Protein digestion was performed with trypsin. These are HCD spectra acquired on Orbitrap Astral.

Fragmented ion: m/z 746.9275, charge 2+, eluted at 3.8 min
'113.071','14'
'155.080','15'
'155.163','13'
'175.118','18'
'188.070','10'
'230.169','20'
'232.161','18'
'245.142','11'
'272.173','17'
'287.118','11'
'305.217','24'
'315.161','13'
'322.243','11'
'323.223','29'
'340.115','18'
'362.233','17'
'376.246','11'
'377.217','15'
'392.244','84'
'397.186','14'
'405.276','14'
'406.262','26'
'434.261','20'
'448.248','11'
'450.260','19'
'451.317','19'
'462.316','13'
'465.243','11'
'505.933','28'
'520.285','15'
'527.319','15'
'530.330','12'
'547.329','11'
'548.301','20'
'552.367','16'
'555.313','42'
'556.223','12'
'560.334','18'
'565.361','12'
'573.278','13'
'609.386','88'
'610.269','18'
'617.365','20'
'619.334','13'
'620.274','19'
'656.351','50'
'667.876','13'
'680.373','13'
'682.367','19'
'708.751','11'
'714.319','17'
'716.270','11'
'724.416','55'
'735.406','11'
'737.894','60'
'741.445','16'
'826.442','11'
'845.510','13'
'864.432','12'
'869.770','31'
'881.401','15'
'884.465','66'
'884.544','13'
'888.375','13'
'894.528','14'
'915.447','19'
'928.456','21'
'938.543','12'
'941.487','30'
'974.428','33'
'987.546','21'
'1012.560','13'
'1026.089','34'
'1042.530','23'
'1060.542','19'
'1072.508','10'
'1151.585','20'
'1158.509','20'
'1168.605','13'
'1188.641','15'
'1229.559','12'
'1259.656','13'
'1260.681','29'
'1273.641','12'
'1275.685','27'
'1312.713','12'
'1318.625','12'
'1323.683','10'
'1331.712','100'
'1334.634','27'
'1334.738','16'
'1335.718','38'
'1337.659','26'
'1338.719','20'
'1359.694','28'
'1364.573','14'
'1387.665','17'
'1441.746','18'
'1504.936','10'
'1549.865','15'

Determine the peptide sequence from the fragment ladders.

The precursor appears at m/z 746.9275 with charge 2+; its neutral mass is 1491.840 Da.

y series, read from the C-terminus, starting from water plus a proton (19.018):
y1 451.317: +432.299 = K(+304.21)
y2 552.367: +101.050 = T
y3 609.386: +57.019 = G
y4 724.416: +115.030 = possibly D
y6 938.543: +214.127 = possibly L/I + T (order not shown)
MH+ minus the last y ion: 554.30 = possibly S + Y, after taking off the terminal +304.21 (order not shown)

b ladder as read from the N-terminus, with a proton (1.007) as the base:
b1 392.244: +391.237 = S with the terminal +304.21
b2 555.313: +163.069 = Y
b3 656.351: +101.038 = T
b5 884.465: +228.114 = possibly D + L/I, or E + V (order not shown)
b6 941.487: +57.022 = G
b7 1042.530: +101.043 = T
The last b ion falls 432.31 short of MH+ minus water, which corresponds to K(+304.21)

The complement of y 724.416 lies 113.09 from b 656.351: L/I

Result: [TMTpro]-SYTL[115.030 Da]GTK[TMTpro], incomplete where a mass is shown. L is written for L/I.

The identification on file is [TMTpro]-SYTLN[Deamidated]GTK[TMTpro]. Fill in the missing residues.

Gap 115.030 -> N[Deamidated] (115.027)
Whole peptide: calculated 1491.843 Da, measured 1491.840.

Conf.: 0.99
Annotated peaks: y1 451.317, y2 552.367, y3 609.386, y4 724.416, y6 938.543, b1 392.244, b2 555.313, b3 656.351, b5 884.465, b6 941.487, b7 1042.530, a2 527.319